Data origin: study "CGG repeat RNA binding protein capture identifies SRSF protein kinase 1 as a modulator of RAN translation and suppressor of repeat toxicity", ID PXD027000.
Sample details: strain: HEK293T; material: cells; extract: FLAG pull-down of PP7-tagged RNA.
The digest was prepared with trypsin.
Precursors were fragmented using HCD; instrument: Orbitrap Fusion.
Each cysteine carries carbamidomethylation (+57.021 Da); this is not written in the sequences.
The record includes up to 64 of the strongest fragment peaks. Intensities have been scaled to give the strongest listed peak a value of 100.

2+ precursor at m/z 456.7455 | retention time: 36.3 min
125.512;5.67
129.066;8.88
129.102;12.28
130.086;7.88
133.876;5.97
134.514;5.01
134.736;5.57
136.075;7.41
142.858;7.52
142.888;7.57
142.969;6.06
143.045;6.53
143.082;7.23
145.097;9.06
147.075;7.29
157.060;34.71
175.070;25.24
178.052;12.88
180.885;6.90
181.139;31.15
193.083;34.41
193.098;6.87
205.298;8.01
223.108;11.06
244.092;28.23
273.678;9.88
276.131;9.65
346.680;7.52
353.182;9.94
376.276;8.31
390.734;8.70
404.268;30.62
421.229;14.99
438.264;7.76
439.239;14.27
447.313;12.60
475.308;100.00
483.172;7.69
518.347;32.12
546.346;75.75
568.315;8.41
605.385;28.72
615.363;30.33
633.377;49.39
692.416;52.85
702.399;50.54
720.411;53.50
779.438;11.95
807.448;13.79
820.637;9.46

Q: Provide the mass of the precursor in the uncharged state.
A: That works out to 911.476 Da: (m/z − 1.00728) × 2.

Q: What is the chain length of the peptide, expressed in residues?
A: Peptide length = 10 residues.

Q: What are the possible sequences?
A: R(+6)AAVAASSSS
Match confidence: 99%

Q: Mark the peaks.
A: 193.083 y2, 404.268 b4, 475.308 b5, 546.346 b6, 273.678 b6++, 633.377 b7, 720.411 b8, 807.448 b9, 175.070 y2-H2O, 615.363 b7-H2O, 702.399 b8-H2O, 376.276 a4, 447.313 a5, 605.385 a7, 692.416 a8, 143.082 int. AA

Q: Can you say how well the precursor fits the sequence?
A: Theory gives m/z 456.7457; the error is then -0.4 ppm.

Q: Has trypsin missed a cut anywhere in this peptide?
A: No missed sites.